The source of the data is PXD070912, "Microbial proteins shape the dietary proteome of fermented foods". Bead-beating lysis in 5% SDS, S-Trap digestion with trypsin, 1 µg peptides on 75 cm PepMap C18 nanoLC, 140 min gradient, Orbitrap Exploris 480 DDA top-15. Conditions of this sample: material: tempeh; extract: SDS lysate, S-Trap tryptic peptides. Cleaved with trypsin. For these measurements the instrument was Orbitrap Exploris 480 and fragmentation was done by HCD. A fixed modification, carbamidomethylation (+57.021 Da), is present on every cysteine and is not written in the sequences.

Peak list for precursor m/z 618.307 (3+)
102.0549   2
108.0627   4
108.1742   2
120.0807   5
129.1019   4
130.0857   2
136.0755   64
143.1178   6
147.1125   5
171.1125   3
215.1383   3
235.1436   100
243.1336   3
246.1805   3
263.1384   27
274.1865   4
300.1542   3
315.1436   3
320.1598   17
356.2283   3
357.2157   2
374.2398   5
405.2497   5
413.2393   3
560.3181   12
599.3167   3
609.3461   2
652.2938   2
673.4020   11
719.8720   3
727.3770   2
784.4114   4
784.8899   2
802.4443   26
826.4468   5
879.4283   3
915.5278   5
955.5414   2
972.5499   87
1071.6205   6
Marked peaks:
ion	m/z
y2 +VR	274.1865
y13^2	719.8720
y8-18	826.4468
imm(E)	102.0549
imm(F)	120.0807
Best hit: ADVEGFFKDAGEVVDVR
How sure: 0.60
Looks chimeric with: YVGLELWQVK (2+, m/z 617.84): y1 147.1125, y2 246.1805, b2 263.1384, b3 320.1598, y3 374.2398, y4 560.3181, y5 673.4020, y6 802.4443, y7 915.5278, y8 972.5499, y9 1071.6205